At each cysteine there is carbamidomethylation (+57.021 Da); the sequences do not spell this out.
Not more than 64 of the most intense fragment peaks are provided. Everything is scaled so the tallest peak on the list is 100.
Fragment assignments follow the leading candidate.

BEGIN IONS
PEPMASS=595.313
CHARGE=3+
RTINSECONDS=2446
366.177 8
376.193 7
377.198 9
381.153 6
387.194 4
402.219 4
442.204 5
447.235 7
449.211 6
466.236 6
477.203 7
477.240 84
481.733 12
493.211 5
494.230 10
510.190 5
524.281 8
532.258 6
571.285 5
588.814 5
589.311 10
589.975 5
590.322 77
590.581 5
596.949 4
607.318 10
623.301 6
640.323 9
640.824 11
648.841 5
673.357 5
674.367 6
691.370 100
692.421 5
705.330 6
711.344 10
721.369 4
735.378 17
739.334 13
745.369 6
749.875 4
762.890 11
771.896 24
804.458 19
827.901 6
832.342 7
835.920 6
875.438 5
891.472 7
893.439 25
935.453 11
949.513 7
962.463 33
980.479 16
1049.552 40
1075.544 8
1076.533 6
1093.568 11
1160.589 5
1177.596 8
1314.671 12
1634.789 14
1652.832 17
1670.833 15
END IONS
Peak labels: 376.193 (y(3) +NSR), 477.240 (y(4) +T), 590.322 (y(5) +I), 691.370 (y(6) +T), 804.458 (y(7) +L), 891.472 (y(8) +S), 1049.552 (y(10) +TG), 1177.596 (y(11) +Q), 589.311 (y(11)^2+), 1314.671 (y(12) +H), 771.896 (y(14)^2+ +LD), 1670.833 (y(15) +Q), 835.920 (y(15)^2+), 607.318 (b(5)), 735.378 (b(6) +Q), 893.439 (b(8) +TG), 447.235 (b(8)^2+), 980.479 (b(9) +S), 1093.568 (b(10) +L), 673.357 (y(6)-H2O), 1160.589 (y(11)-NH3), 648.841 (y(12)-H2O^2+), 762.890 (y(14)-H2O^2+), 1652.832 (y(15)-H2O), 875.438 (b(8)-H2O), 962.463 (b(9)-H2O), 481.733 (b(9)-H2O^2+), 1075.544 (b(10)-H2O), 1076.533 (b(10)-NH3), 366.177 (internal LDH), 381.153 (internal DHQ)
Best hit: LQLDHQTGSLTITNSR (99%)
Modified residues: none
Elemental formula: C74H126N24O27
Calculated monoisotopic mass: 1782.9224 Da
Bonds covered: 11 of 15
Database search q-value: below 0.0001

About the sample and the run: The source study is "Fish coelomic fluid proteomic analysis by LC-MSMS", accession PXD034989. Enzyme: trypsin. Instrument = timsTOF Pro.